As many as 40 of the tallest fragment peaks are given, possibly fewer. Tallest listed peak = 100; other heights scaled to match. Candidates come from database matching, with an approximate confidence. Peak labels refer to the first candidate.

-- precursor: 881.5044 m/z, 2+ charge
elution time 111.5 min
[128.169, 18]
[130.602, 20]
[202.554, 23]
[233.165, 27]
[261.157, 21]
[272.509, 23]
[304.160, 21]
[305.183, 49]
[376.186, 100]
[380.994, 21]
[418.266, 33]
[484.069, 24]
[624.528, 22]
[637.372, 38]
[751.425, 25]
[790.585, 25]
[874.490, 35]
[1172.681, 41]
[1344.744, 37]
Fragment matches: 305.183 y3 +SAK | 418.266 y4 +I | 874.490 y8 | 1172.681 y11 +GLK | 637.372 y12(2+) +T | 751.425 y14(2+) +DI | 261.157 b2 +LF | 376.186 b3 +D | 1344.744 b12 | 233.165 a2
Rank 1: LFDITGLKDIIDISAK (90%)
Precursor mass error: +1.0 ppm
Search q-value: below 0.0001
Protein: Anti-sigma-B factor antagonist (rsbV, P17903)
Protein's organism: Bacillus subtilis
Observed mass: 1760.994 Da

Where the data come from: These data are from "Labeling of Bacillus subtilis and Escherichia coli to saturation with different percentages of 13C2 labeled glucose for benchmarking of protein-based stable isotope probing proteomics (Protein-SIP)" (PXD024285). The study covers Escherichia coli and Bacillus subtilis subsp. subtilis 6051-HGW. Enzyme: trypsin. MS instrument: Q Exactive Plus | fragmentation: HCD.